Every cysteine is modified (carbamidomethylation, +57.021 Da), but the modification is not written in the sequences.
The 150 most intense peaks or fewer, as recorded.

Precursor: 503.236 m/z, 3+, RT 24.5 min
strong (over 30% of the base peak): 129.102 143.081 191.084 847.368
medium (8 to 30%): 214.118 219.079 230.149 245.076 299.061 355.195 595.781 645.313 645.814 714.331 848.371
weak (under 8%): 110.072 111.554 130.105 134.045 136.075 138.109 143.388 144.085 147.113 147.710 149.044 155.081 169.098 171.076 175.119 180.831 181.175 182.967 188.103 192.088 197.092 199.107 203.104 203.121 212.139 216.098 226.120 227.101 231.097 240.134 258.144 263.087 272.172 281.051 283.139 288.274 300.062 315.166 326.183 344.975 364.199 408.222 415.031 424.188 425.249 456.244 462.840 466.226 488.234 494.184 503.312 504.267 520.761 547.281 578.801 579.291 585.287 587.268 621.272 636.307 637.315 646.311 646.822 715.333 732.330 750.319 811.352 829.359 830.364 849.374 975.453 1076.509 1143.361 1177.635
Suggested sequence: SMVNTKPEKTEED
Estimated probability: 0.99
Also possible: nothing close
Theoretical neutral mass: 1506.6872 Da
Bond coverage: 9 of 12
Protein match: Hsp90 co-chaperone Cdc37 (CDC37, Q16543)
Protein positions: 127-139
Measured neutral mass: 1506.686 Da
Order taken from the database: S1-M2, K9-E11
Peaks accounted for: 847.37 [y(7)], 191.08 [a(2)], 219.08 [b(2)], 645.31 [y(11)++], 848.37 [y(7) iso1], 595.78 [y(10)++], 714.33 [int. PEKTEE], 355.20 [int. KPE], 245.08 [y(2)-H2O], 645.81 [y(11)++ iso1], 829.36 [y(7)-H2O], 621.27 [y(5)], 315.17 [int. VNT], 636.31 [y(11)-H2O++], 646.31 [y(11)++ iso2], 585.29 [int. PEKTE], 456.24 [int. TKPE], 1076.51 [y(9)], 849.37 [y(7) iso2], 975.45 [y(8)], 587.27 [y(10)-NH3++], 134.05 [y(1)], 488.23 [y(8)++], 192.09 [a(2) iso1], 715.33 [int. PEKTEE iso1], 750.32 [y(6)], 830.36 [y(7)-H2O iso1], 424.19 [y(7)++], 263.09 [y(2)]

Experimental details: Organism(s): Homo sapiens. Fragmentation used: HCD.